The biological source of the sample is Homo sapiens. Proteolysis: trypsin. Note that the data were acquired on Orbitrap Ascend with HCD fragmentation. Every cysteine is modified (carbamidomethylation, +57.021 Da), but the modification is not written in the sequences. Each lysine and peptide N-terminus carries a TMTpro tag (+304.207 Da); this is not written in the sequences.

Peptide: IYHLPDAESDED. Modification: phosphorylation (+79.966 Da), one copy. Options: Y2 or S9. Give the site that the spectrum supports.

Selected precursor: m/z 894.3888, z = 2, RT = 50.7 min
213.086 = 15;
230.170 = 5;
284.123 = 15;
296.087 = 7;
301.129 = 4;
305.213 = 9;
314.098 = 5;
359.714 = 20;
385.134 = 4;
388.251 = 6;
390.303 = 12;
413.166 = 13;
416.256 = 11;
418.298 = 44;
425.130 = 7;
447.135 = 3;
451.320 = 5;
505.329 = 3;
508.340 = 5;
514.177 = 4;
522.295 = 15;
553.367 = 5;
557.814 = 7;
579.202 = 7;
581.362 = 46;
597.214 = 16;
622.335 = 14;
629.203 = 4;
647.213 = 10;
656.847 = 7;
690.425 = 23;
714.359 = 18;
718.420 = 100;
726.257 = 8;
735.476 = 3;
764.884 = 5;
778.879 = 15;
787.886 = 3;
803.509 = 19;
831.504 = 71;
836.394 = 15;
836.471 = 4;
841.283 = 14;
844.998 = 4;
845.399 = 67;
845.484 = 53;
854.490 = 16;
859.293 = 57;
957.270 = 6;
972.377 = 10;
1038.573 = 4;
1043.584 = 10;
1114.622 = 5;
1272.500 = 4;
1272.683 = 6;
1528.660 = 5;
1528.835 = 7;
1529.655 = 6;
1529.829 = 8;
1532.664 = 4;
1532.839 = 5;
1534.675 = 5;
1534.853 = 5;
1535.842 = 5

b2+ at 581.362, b3+ at 718.420 and b4+ at 831.504 can be explained by S9 but not by Y2. Localized to S9: IYHLPDAES[+79.9663]DED.

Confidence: 0.99
Matched peaks: [(213.086, "internal-PD"), (284.123, "internal-PDA"), (301.129, "internal-YH"), (305.213, "cleaved tag"), (390.303, "a1+"), (413.166, "internal-PDAE"), (418.298, "b1+"), (447.135, "y4-H3PO4+"), (522.295, "b6++"), (553.367, "a2+"), (557.814, "b7++"), (581.362, "b2+"), (622.335, "b8++"), (647.213, "y6-H3PO4+"), (656.847, "b9-H3PO4++"), (690.425, "a3+"), (714.359, "b10-H3PO4++"), (718.420, "b3+"), (778.879, "b11-H3PO4++"), (803.509, "a4+"), (831.504, "b4+"), (845.399, "precursor-H3PO4++"), (859.293, "y8-H3PO4+"), (957.270, "y8+"), (972.377, "y9-H3PO4+"), (1043.584, "b6+"), (1114.622, "b7+"), (1272.500, "y11-H3PO4+")]